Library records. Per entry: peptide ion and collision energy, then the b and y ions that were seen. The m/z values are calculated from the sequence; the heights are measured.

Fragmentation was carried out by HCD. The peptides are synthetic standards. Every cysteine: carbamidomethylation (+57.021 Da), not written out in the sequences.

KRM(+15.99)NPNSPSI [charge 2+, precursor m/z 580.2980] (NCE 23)
132.102 = 19 [y1], 219.134 = 45 [y2], 316.187 = 999 [y3], 403.219 = 254 [y4], 422.708 = 252 [b7^2], 471.235 = 300 [b8^2]
514.751 = 666 [b9^2], 546.282 = 210 [b4], 614.314 = 235 [y6], 643.334 = 35 [b5], 757.377 = 206 [b6], 844.409 = 650 [b7]
875.393 = 43 [y8], 1031.494 = 125 [y9]

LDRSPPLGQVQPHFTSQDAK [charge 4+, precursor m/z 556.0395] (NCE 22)
147.113 = 15 [y1], 218.150 = 73 [y2], 229.118 = 9 [b2], 236.629 = 5 [b4^2], 285.156 = 292 [b5^2], 333.682 = 682 [b6^2]
385.219 = 9 [b3], 390.224 = 267 [b7^2], 418.735 = 77 [b8^2], 419.879 = 20 [y11^3], 462.565 = 26 [y12^3], 467.225 = 16 [y8^2]
472.251 = 34 [b4], 481.572 = 91 [y13^3], 482.764 = 133 [b9^2], 515.751 = 98 [y9^2], 519.267 = 6 [y14^3], 524.948 = 7 [b14^3]
532.298 = 51 [b10^2], 551.618 = 20 [y15^3], 569.304 = 38 [b5], 579.781 = 86 [y10^2], 583.969 = 42 [y16^3], 596.328 = 26 [b11^2]
629.315 = 255 [y11^2], 630.327 = 48 [b17^3], 649.315 = 16 [y6], 665.013 = 20 [y18^3], 666.357 = 59 [b6], 668.669 = 8 [b18^3]
693.344 = 129 [y12^2], 703.355 = 65 [y19^3], 721.855 = 999 [y13^2], 778.397 = 188 [y14^2], 779.441 = 125 [b7], 796.384 = 12 [y7]
826.923 = 79 [y15^2], 836.462 = 36 [b8], 964.521 = 21 [b9], 1030.495 = 48 [y9]

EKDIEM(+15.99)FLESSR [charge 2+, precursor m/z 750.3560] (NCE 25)
175.119 = 125 [y1], 258.145 = 250 [b2], 262.151 = 141 [y2], 349.183 = 641 [y3], 373.172 = 544 [b3], 478.226 = 498 [y4]
486.256 = 295 [b4], 507.732 = 18 [y8^2], 564.274 = 19 [y9^2], 591.310 = 409 [y5], 615.298 = 207 [b5], 621.787 = 14 [y10^2]
685.835 = 479 [y11^2], 738.378 = 617 [y6], 762.334 = 102 [b6], 885.413 = 641 [y7], 909.402 = 63 [b7], 1014.456 = 947 [y8]
1022.486 = 102 [b8], 1127.540 = 380 [y9], 1151.529 = 130 [b9], 1238.561 = 28 [b10], 1242.567 = 999 [y10], 1325.593 = 19 [b11]

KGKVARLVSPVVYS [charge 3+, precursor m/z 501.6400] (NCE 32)
106.050 = 155 [y1], 186.124 = 12 [b2], 269.113 = 334 [y2], 314.219 = 16 [b3], 368.182 = 7 [y3], 413.287 = 9 [b4]
426.793 = 20 [b8^2], 470.309 = 104 [b9^2], 484.324 = 3 [b5], 518.835 = 166 [b10^2], 568.369 = 999 [b11^2], 617.903 = 855 [b12^2]
640.425 = 4 [b6], 699.435 = 56 [b13^2], 753.509 = 3 [b7], 852.578 = 25 [b8], 939.610 = 22 [b9], 1135.731 = 69 [b11]
1234.799 = 17 [b12]

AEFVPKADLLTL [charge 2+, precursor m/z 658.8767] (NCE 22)
132.102 = 80 [y1], 201.087 = 224 [b2], 233.150 = 999 [y2], 346.234 = 42 [y3], 348.155 = 499 [b3], 435.768 = 30 [y8^2]
447.224 = 411 [b4], 459.318 = 4 [y4], 485.303 = 6 [y9^2], 486.263 = 57 [b9^2], 542.805 = 185 [b10^2], 544.277 = 21 [b5]
558.837 = 44 [y10^2], 593.329 = 603 [b11^2], 672.372 = 5 [b6], 743.409 = 12 [b7], 773.477 = 17 [y7], 858.436 = 40 [b8]
870.529 = 785 [y8], 969.598 = 91 [y9], 971.520 = 270 [b9], 1084.604 = 649 [b10], 1116.666 = 146 [y10], 1185.651 = 72 [b11]